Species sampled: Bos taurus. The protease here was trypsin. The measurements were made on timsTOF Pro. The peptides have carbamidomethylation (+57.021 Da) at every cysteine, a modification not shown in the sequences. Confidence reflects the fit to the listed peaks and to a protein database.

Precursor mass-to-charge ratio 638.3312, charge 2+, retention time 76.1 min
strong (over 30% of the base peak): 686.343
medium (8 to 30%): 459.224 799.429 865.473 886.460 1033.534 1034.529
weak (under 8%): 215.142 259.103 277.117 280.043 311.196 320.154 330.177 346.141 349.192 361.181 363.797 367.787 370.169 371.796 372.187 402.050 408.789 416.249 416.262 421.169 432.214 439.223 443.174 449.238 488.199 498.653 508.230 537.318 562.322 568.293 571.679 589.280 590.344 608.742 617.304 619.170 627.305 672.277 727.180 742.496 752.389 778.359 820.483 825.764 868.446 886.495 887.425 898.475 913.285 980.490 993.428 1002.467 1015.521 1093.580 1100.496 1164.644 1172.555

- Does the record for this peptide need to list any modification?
  No modifications to list.

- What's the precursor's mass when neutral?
  The m/z less the proton mass (1.00728), all multiplied by 2, is 1274.648 Da.

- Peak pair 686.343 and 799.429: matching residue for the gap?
  The residue matching the gap of 113.086 is leucine or isoleucine (L/I), residue mass 113.084.

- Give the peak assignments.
  y3+ 361.181
y6+ 686.343
y7+ 799.429
y8+ 886.460
y9+ 1033.534
y8-H2O+ 868.446
y9-H2O+ 1015.521
b3-H2O+ 372.187
b4-H2O+ 459.224
int. EF 277.117

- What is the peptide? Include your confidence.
  IEFSLPDLEGR
ID confidence: 0.99

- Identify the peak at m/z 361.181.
  Ion: y3+. m/z: 361.181. Corresponds to the last 3 residues (EGR), charge 1+.